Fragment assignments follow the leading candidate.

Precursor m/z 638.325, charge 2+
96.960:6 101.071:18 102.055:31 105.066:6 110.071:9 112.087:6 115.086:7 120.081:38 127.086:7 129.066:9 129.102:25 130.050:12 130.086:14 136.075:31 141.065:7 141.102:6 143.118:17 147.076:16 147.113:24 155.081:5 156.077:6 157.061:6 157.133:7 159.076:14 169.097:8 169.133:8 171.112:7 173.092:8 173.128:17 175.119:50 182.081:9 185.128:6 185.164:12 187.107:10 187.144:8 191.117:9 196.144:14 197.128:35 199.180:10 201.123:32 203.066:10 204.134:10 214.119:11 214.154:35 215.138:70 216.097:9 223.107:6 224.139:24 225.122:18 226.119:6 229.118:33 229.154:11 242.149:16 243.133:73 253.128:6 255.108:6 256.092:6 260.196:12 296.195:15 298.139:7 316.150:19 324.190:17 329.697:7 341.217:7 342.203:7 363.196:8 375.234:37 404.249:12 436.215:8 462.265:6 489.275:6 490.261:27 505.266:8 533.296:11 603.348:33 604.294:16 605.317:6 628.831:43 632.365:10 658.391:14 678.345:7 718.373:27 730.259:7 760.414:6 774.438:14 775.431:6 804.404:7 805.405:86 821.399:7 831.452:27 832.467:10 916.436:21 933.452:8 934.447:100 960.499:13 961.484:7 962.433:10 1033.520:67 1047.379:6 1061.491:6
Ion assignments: {"175.119": "y1 +R", "375.234": "y3 +SL", "490.261": "y4 +N(deam)", "603.348": "y5 +I", "718.373": "y6 +D", "805.405": "y7 +S", "934.447": "y8 +E", "1033.520": "y9 +V", "243.133": "b2 +Q(deam)L", "342.203": "b3 +V", "916.436": "y8-H2O", "225.122": "b2-H2O", "324.190": "b3-H2O", "102.055": "a1", "215.138": "a2", "298.139": "internal VES-H2O", "316.150": "internal VES", "112.087": "immonium R-NH3"}
Top candidate: Q(deam)LVESDIN(deam)SLR
Estimated confidence: good
Competing matches: none found
Mods: deamidation on Q1 and deamidation on N8; Theoretical neutral mass: 1274.6354 Da; Bond coverage: 8 of 10; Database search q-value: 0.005; Source protein: Keratin, type I cuticular Ha3-II (KRT33B, Q14525); Position in protein: 153-163; Organism: Homo sapiens; Order not shown by the fragments: Q1-L2, S9-L10

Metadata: Source species: Homo sapiens. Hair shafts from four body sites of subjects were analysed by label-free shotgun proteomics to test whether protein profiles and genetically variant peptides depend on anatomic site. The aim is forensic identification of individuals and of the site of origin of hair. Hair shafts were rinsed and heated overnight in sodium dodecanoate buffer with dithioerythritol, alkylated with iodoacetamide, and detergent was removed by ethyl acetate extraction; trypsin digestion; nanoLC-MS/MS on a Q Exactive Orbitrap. The proteins underwent trypsin digestion. The mass spectrometer used was Q Exactive, with HCD as the fragmentation method.